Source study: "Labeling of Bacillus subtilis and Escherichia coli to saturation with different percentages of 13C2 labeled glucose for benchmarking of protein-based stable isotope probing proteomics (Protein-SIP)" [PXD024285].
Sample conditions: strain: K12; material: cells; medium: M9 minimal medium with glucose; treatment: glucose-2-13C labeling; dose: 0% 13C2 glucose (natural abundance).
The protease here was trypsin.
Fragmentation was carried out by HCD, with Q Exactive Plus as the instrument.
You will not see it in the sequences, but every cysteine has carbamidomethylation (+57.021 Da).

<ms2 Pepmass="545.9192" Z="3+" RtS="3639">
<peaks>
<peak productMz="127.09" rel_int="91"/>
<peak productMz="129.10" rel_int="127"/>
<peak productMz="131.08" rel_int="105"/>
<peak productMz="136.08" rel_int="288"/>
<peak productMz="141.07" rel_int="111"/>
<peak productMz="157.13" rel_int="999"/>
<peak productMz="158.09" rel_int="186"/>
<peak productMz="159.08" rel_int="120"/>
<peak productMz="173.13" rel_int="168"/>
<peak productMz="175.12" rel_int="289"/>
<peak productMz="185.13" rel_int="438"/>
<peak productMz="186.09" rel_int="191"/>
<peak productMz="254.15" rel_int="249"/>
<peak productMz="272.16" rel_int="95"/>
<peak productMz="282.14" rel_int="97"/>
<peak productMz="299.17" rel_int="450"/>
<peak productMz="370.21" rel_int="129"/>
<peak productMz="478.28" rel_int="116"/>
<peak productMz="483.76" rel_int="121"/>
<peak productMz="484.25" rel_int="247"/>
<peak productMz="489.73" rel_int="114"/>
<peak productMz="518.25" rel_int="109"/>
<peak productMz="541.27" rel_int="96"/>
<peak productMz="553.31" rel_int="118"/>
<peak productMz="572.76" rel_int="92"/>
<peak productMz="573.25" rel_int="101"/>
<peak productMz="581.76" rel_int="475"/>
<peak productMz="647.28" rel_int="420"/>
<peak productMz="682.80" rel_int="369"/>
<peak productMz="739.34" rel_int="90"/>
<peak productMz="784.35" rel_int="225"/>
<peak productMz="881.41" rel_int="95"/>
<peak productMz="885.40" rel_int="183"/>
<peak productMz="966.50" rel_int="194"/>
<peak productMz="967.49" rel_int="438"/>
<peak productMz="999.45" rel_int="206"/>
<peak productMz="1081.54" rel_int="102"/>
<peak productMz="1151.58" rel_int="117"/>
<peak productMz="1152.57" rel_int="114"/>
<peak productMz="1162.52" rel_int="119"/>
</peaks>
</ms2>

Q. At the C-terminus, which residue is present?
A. R (arginine).

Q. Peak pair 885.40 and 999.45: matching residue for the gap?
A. The spacing comes out at 114.05. That corresponds to asparagine (N), residue mass 114.04.

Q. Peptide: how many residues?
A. The peptide has 14 residues.

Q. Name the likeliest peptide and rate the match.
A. ASLAMYNTHEEVDR
Match probability: 99%

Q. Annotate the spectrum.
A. 157.13 [internal LA-CO]; 581.76 [y9²⁺]; 185.13 [internal LA]; 647.28 [y10²⁺]; 682.80 [y11²⁺]; 175.12 [y1]; 136.08 [Imm-Y]; 254.15 [b3-H2O]; 784.35 [y6]; 999.45 [y8]; 158.09 [y1-NH3]; 885.40 [y7]; 159.08 [b2]; 1162.52 [y9]; 141.07 [b2-H2O]; 518.25 [y4]; 131.08 [a2]; 573.25 [y9-NH3²⁺]; 272.16 [b3]; 572.76 [y9-H2O²⁺]; 739.34 [y12²⁺]

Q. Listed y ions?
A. y1, y4, y6, y7, y8, y9, y10, y11 and y12.

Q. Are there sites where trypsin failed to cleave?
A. The peptide contains none.